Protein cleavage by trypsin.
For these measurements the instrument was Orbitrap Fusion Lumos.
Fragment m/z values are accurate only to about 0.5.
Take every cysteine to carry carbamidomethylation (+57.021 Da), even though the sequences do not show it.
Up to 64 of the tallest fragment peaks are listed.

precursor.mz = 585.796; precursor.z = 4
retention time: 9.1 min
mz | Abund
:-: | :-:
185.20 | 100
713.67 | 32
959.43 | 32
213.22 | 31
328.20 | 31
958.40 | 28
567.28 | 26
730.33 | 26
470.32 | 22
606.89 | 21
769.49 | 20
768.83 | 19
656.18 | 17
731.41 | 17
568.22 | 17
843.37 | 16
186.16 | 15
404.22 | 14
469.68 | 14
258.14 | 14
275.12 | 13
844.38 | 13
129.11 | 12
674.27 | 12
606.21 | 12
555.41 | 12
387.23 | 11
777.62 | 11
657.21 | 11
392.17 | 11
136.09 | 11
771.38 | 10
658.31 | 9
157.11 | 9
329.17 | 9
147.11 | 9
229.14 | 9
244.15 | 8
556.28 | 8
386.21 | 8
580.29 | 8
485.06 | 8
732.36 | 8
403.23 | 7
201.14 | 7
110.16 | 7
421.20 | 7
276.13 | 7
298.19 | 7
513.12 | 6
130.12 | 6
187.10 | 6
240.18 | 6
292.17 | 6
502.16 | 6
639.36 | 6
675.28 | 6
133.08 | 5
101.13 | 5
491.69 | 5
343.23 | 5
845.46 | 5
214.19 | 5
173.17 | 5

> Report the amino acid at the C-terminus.
Lysine, K.

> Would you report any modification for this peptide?
Modifications to report: none.

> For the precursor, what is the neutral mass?
First m/z − 1.00728, then × 4: 2339.155 Da.

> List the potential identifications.
GGCNITAIQDVTGAHIDVDKQK (99%)

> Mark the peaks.
110.16 imm. H, 147.11 y1, 275.12 y2 or b3, 386.21 y3-NH3, 403.23 y3, 491.69 y8++, 502.16 b5, 580.29 y16+++, 606.21 y11++, 656.18 y12++ or b7-H2O, 674.27 b7, 675.28 b7 isotope, 713.67 y13++, 777.62 y14++

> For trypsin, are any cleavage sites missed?
1, on the C-terminal side of K20.

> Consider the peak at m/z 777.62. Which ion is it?
The ion observed at m/z 777.62 is y14++. It represents the last 14 residues (QDVTGAHIDVDKQK), charge 2+.